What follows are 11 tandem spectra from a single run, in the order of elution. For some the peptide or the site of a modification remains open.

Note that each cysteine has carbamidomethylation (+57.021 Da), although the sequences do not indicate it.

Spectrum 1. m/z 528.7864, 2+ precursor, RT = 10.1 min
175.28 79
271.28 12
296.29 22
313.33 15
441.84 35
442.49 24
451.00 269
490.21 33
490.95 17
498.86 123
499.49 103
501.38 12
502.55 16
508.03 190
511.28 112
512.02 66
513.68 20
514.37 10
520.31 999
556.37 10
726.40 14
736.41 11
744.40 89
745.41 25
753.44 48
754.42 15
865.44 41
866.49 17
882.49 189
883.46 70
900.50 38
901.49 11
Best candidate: RRPQSQER [95%]
Peak assignments: y1 (175.28) | b2-NH3 (296.29) | y7++ (451.00) | y6-H2O (726.40) | y6 (744.40) | y6 isotope (745.41) | b6 (753.44) | b6 isotope (754.42) | b7-NH3 (865.44) | b7-NH3 isotope (866.49) | b7 (882.49) | y7 (900.50) | y7 isotope (901.49)

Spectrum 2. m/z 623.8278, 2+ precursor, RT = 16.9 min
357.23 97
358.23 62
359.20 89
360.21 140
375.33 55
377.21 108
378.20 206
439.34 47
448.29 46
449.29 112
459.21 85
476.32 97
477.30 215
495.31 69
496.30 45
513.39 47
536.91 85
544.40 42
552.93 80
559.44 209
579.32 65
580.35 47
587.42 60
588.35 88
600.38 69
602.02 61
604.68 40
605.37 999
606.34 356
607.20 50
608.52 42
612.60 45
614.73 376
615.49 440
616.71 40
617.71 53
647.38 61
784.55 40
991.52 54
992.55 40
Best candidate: RVTNEIASNSR [95%]
Peak assignments: b3 (357.23) | y3-NH3 (359.20) | b10++ or y10-H2O++ (536.91) | b5 (600.38) | p-H2O++ (614.73) | y6 (647.38) | b7 (784.55) | y9 (991.52) | y9 isotope (992.55)

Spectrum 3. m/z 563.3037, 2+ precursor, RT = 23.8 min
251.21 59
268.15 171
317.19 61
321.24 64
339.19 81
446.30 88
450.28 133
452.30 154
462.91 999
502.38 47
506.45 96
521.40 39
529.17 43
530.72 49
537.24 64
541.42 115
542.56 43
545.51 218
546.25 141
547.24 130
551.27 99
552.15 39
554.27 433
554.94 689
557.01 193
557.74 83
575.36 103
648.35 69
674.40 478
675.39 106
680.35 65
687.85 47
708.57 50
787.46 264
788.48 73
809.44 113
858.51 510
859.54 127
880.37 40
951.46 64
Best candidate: NSHIVEASIR [99%]
Peak assignments: b3-H2O (321.24) | b3 (339.19) | y4 (446.30) | b4 (452.30) | y8++ (462.91) | y9++ (506.45) | b5 (551.27) | b5 isotope (552.15) | p-H2O++ (554.27) | y5 (575.36) | y6 (674.40) | y6 isotope (675.39) | b6 (680.35) | y7 (787.46) | y7 isotope (788.48) | b9 (951.46)

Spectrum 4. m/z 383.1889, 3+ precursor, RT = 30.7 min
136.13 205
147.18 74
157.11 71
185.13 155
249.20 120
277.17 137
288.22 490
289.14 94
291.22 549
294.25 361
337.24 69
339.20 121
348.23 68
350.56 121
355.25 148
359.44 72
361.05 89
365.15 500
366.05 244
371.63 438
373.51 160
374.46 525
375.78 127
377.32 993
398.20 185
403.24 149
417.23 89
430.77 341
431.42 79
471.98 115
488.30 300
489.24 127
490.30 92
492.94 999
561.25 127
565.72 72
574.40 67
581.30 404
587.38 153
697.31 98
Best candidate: YPHYPSDLR [99%]
Peak assignments: immonium Y (136.13) | y1-H2O (157.11) | y2 (288.22) | y5++ (294.25) | b6++ (373.51) | y6++ (375.78) | p-H2O+++ (377.32) | b3 (398.20) | y3 (403.24) | b7++ (430.77) | y8++ (492.94) | b4 (561.25) | y5 (587.38)

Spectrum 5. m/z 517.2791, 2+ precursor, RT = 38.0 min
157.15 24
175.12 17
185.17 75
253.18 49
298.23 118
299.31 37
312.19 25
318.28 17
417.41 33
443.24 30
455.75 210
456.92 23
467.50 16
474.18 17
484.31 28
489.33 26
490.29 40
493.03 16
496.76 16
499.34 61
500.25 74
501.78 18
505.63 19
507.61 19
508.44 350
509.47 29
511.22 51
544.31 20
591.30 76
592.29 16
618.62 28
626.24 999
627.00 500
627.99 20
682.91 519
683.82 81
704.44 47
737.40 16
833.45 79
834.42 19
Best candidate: LSELTDSLR [90%]
Peak assignments: y1-H2O (157.15) | y1 (175.12) | b3-H2O (312.19) | y7++ (417.41) | b4 (443.24) | y4 (490.29) | p-H2O++ (508.44) | b5 (544.31) | y5 (591.30) | y5 isotope (592.29) | y6 (704.44) | y7 (833.45) | y7 isotope (834.42)

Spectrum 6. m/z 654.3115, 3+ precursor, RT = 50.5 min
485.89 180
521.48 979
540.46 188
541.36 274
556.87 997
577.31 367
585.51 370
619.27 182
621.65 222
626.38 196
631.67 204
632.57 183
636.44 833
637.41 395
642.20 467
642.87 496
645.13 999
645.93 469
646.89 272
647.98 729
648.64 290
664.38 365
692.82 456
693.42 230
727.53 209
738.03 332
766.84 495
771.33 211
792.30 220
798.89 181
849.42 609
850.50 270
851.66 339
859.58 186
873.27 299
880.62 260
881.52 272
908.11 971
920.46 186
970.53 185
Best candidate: TPGSWLQAEAAGQSSDDIK [90%]
Peak assignments: b9++ (485.89) | b10++ (521.48) | b11++ (556.87) | y5 (577.31) | b12++ (585.51) | b6 (642.20) | p-H2O+++ (648.64) | y6 (664.38) | b14++ (692.82) | b15-H2O++ (727.53) | y7 (792.30) | y8 (849.42) | y8 isotope (850.50) | b17++ (851.66) | b18++ (908.11) | y9 (920.46) | b9 (970.53)

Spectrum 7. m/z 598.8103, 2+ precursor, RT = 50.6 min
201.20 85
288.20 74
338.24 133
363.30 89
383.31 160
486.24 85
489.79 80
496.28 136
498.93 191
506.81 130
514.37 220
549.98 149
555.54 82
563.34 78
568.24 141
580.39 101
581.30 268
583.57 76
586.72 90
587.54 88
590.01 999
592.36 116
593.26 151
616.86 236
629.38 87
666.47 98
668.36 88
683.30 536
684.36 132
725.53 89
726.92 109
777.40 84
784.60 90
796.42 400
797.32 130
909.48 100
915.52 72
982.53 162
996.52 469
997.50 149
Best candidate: SLSLLDTEYR [99%]
Peak assignments: b2 (201.20) | b3 (288.20) | y2 (338.24) | b4-H2O (383.31) | b5-H2O (496.28) | y8++ (498.93) | b5 (514.37) | y9++ (555.54) | y4 (568.24) | p-H2O++ (590.01) | b6 (629.38) | y5 (683.30) | y5 isotope (684.36) | y6 (796.42) | y6 isotope (797.32) | y7 (909.48) | y8 (996.52) | y8 isotope (997.50)

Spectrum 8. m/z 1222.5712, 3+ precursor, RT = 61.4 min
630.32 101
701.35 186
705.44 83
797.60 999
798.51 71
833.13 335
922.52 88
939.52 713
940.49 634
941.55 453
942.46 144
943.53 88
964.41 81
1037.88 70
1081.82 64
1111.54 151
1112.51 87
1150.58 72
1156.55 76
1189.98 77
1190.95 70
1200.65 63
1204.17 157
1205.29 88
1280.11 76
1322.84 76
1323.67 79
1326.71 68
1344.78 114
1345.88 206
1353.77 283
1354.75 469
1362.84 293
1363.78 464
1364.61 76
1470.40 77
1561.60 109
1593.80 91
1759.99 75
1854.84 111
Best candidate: GFPELALGTQDAGSEGAADDVAPSSPNPALEAPTQER [90%]
Peak assignments: y5 (630.32) | y6 (701.35) | y13++ (705.44) | y15++ (797.60) | y16++ (833.13) | y8 (943.53) | y10 (1111.54) | b12 (1200.65) | y12 (1322.84) | y12 isotope (1323.67) | b14 (1344.78) | y32++ (1561.60) | y15 (1593.80)

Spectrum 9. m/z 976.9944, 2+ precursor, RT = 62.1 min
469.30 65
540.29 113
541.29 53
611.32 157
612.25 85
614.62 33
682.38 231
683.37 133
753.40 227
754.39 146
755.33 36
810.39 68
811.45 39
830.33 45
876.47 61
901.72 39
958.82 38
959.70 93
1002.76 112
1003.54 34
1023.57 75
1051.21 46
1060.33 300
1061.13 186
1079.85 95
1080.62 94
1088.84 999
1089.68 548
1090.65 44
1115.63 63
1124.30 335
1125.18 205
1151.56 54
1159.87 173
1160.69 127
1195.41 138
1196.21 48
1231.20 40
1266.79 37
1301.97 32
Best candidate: TIEDDDLKFPLIYGEGK [60%]
Peak assignments: y8 (876.47) | y9 (1023.57) | y10 (1151.56)

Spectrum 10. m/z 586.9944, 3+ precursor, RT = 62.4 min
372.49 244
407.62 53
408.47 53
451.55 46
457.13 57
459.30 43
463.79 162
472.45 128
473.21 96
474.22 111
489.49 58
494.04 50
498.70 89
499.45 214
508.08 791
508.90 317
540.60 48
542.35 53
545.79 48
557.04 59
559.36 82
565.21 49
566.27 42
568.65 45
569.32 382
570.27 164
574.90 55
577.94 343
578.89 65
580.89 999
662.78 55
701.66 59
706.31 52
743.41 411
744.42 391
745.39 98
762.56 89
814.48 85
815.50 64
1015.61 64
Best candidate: FADAIILAQAGDAELLK [90%]
Peak assignments: b9++ (472.45) | b10-H2O++ (498.70) | b10++ (508.08) | p-H2O+++ (580.89) | y10 (1015.61)

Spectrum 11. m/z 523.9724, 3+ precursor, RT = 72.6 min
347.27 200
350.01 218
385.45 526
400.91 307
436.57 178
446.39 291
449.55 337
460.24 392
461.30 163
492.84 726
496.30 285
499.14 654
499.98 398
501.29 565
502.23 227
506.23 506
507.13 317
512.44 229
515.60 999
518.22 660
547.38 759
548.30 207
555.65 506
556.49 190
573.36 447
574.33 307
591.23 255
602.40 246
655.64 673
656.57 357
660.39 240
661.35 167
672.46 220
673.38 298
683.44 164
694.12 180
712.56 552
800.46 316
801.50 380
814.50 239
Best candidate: LASQANIAQVLAELK selected as M+1 [85%]
Peak assignments: b7++ (350.01) | b8++ (385.45) | y7++ (400.91) | y8++ (436.57) | b9++ (449.55) | y4 (460.24) | y4 isotope (461.30) | y9++ (492.84) | b10++ (499.14) | b11++ (555.65) | y5 (573.36) | b12++ (591.23) | b13++ (655.64) | y6 (672.46) | y7 (800.46)

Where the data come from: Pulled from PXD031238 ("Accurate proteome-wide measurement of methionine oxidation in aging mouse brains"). Sampled organism(s): Mus musculus. Sample conditions: strain: C57BL/6; material: brain cortex. Proteins were cut into peptides with trypsin. Acquisition details: instrument Orbitrap Fusion Lumos, fragmentation CID. Fragments were measured at unit resolution, so match them within 0.5 m/z.